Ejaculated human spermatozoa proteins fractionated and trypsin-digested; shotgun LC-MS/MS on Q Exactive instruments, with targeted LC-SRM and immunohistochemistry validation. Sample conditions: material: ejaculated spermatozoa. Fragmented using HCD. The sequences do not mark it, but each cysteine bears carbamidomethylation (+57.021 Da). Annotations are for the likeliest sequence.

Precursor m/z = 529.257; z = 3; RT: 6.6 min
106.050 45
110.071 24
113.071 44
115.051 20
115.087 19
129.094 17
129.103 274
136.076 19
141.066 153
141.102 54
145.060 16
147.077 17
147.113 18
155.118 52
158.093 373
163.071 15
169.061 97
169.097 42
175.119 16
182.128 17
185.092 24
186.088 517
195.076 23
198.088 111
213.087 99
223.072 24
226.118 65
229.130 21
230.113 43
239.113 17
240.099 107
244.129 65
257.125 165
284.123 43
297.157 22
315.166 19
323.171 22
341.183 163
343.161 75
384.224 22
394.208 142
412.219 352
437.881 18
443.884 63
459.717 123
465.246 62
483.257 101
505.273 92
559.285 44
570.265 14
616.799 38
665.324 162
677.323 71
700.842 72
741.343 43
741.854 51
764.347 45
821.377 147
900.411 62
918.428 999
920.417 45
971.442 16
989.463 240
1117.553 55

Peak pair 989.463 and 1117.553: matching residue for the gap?
The gap is 128.090, which matches lysine (K), residue mass 128.095.

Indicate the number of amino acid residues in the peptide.
It has 17 residues.

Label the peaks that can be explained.
y1 at 106.050; int AP-CO at 141.102; y2-H2O at 145.060; a2 at 158.093; y2 at 163.071; b2-NH3 at 169.061; int AP at 169.097; int PD-CO at 185.092; b2 at 186.088; int PD at 213.087; int APG at 226.118; a3 at 229.130; b3-H2O at 239.113; b3-NH3 at 240.099; int DK at 244.129; b3 at 257.125; int APD at 284.123; int DKA at 315.166; int PDK at 341.183; int APDK at 412.219; y14³⁺ at 443.884; y10²⁺ at 459.717; y5 at 505.273; y12²⁺ at 559.285; int PGSGDR at 570.265; y13²⁺ at 616.799; y14²⁺ at 665.324; y7 at 677.323; y15²⁺ at 700.842; y8 at 764.347; y9 at 821.377; y10-H2O at 900.411; y10 at 918.428; y11 at 989.463; y12 at 1117.553

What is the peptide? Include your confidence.
NAAPDKAPGSGDRVSGS
P(correct): 99%